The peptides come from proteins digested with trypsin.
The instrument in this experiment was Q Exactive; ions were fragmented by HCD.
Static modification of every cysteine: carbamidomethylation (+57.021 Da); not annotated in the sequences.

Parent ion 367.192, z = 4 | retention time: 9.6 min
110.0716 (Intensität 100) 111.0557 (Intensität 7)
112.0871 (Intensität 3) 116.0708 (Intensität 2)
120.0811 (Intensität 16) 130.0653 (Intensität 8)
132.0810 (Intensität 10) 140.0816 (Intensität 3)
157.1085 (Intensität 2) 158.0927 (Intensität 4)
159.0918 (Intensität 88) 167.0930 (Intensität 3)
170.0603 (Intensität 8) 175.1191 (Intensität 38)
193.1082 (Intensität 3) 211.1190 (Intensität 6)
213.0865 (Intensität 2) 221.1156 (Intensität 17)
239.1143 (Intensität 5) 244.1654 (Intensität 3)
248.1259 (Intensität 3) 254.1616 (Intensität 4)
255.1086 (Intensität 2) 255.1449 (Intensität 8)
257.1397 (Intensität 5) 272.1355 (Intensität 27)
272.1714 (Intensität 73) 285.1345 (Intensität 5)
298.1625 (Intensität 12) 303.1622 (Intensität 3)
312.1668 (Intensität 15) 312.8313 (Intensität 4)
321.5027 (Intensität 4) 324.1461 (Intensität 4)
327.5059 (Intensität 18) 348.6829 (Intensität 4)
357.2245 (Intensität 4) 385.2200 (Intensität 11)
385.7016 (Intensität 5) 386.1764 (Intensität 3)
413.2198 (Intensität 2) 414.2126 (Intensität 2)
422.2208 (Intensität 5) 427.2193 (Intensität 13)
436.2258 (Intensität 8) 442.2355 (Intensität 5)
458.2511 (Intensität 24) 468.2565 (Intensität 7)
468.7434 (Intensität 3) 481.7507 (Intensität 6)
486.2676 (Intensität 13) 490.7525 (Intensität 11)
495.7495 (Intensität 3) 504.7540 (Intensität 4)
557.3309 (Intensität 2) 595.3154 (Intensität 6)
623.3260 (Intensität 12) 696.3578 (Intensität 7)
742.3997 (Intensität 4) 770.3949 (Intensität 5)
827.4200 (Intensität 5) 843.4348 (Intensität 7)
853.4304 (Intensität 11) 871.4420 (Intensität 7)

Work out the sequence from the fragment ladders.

Precursor: m/z 367.192; charge: 4+; neutral mass: 1464.739 Da.

The y ions, taken from the C-terminus, build up from water plus a proton (19.018):
y1 175.1191: +156.1013 = R
y2 272.1714: +97.0523 = P
y3 458.2511: +186.0797 = W
y4 595.3154: +137.0643 = H
y5 696.3578: +101.0424 = T
y6 843.4348: +147.0770 = F
From the final y ion to the whole peptide (MH+): 622.31 = an unassigned stretch

b-ion series, N-terminus onward, starting at 1.007 (a proton):
b2 272.1355: +271.1282 = a mass that would fit D + R
b3 385.2200: +113.0845 = L/I
b4 486.2676: +101.0476 = T
b5 623.3260: +137.0584 = H
b6 770.3949: +147.0689 = F
b7 871.4420: +101.0471 = T

Combined: [gap 271.1282]LTHFTHWPR. These steps give only the mass of each gap. Any L could be I.

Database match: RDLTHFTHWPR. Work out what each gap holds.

The gap of 271.1282 is RD, calculated 271.128.
Whole peptide: calculated 1464.737 Da, measured 1464.739.

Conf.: confident
Assigned peaks: 110.0716 (H immonium), 112.0871 (R-NH3 immonium), 120.0811 (F immonium), 157.1085 (y1-H2O), 158.0927 (y1-NH3), 159.0918 (W immonium), 175.1191 (y1), 211.1190 (int. TH-CO), 221.1156 (y3-NH3++), 239.1143 (int. TH), 254.1616 (y2-H2O), 255.1086 (b2-NH3), 255.1449 (y2-NH3), 257.1397 (int. HF-CO), 272.1355 (b2), 272.1714 (y2), 285.1345 (int. HF), 298.1625 (y4++), 303.1622 (b5-H2O++), 312.1668 (b5++), 324.1461 (int. HW), 348.6829 (y5++), 357.2245 (a3), 385.2200 (b3), 385.7016 (b6++), 422.2208 (y6++), 427.2193 (b7-H2O++), 436.2258 (b7++), 458.2511 (y3), 468.2565 (b4-H2O), 486.2676 (b4), 495.7495 (b8-H2O++), 504.7540 (b8++), 595.3154 (y4), 623.3260 (b5), 696.3578 (y5), 742.3997 (a6), 770.3949 (b6), 843.4348 (y6), 853.4304 (b7-H2O), 871.4420 (b7)